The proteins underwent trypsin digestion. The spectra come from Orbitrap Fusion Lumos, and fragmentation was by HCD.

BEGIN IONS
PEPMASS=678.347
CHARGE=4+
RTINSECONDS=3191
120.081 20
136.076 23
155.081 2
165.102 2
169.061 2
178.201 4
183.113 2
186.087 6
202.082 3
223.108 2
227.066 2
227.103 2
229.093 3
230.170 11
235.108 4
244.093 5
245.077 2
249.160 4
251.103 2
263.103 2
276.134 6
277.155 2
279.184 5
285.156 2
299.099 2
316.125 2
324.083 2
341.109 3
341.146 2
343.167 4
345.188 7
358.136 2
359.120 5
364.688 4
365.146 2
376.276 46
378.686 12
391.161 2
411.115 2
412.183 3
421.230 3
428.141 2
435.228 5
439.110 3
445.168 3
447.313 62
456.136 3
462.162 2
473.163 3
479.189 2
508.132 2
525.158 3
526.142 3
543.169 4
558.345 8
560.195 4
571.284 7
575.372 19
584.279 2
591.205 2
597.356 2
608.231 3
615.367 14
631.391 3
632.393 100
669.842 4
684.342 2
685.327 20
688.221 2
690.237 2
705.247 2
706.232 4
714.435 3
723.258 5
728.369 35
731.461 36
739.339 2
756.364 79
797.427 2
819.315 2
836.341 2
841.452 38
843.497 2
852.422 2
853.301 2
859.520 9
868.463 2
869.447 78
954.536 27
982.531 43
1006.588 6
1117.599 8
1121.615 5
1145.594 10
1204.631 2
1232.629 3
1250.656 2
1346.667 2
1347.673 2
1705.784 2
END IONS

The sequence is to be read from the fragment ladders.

The precursor ion at m/z 678.347 carries charge 4+, so its neutral mass is 2709.359 Da.

The y series goes from the C-terminus, and its starting value is water plus a proton (19.018):
y1 376.276: +357.258 = K(+229.16)
y2 447.313: +71.037 = A
y3 575.372: +128.059 = Q
y4 632.393: +57.021 = G
y5 731.461: +99.068 = V
y6 859.520: +128.059 = Q
y7 1006.588: +147.068 = F
y8 1121.615: +115.027 = D
y9 1250.656: +129.041 = E
Step from the final y ion to the whole peptide (MH+): 1459.71 = a gap of unknown composition

b series | from N-terminus | start H+ (1.007):
b? 345.188: +344.181 = a gap of unknown composition
b? 571.284: +226.096 = possibly E + P
b? 685.327: +114.043 = N
b? 756.364: +71.037 = A
b? 869.447: +113.083 = L/I
b? 982.531: +113.084 = L/I
b? 1145.594: +163.063 = Y
b? 1232.629: +87.035 = S
b? 1346.667: +114.038 = N

b 1346.667 plus y 1250.656 differs from the neutral mass plus two protons by 114.05 = N

The steps fix {344.181}{226.096}NALLYSNNEDFQVGQAK(tmt), where a mass stands for residues that they leave open. I and L are not distinguished.

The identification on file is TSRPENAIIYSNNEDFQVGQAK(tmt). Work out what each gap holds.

TSR accounts for the 344.181 gap (calc. 344.181).
PE accounts for the 226.096 gap (calc. 226.095).
Calculated mass 2709.356 Da; observed 2709.359 Da.

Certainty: 99%
Ion assignments:
mz,ion
376.28,y1
447.31,y2
575.37,y3
632.39,y4
731.46,y5
859.52,y6
1006.59,y7
1121.62,y8
1250.66,y9
345.19,b3
571.28,b5
685.33,b6
343.17,b6++
756.36,b7
378.69,b7++
869.45,b8
435.23,b8++
982.53,b9
1145.59,b10
1232.63,b11
1346.67,b12
558.35,y3-NH3
615.37,y4-NH3
714.44,y5-NH3
1347.67,y10-NH3
739.34,b7-NH3
852.42,b8-NH3
728.37,a7
841.45,a8
954.54,a9
1117.60,a10
1204.63,a11
186.09,internal NA
202.08,internal SN
223.11,internal YS-CO
227.07,internal ED-H2O
227.10,internal PE
229.09,internal NN
235.11,internal DF-CO
244.09,internal EN
245.08,internal ED
249.16,internal IY-CO
251.10,internal YS
263.10,internal DF
276.13,internal FQ
277.16,internal IY
285.16,internal QVG
316.13,internal SNN
341.11,internal NED-H2O
341.15,internal PEN
358.14,internal NNE
359.12,internal NED
365.15,internal YSN
391.16,internal DFQ
412.18,internal PENA
445.17,internal SNNE
473.16,internal NNED
479.19,internal YSNN
120.08,Imm-F
136.08,Imm-Y
230.17,whole tag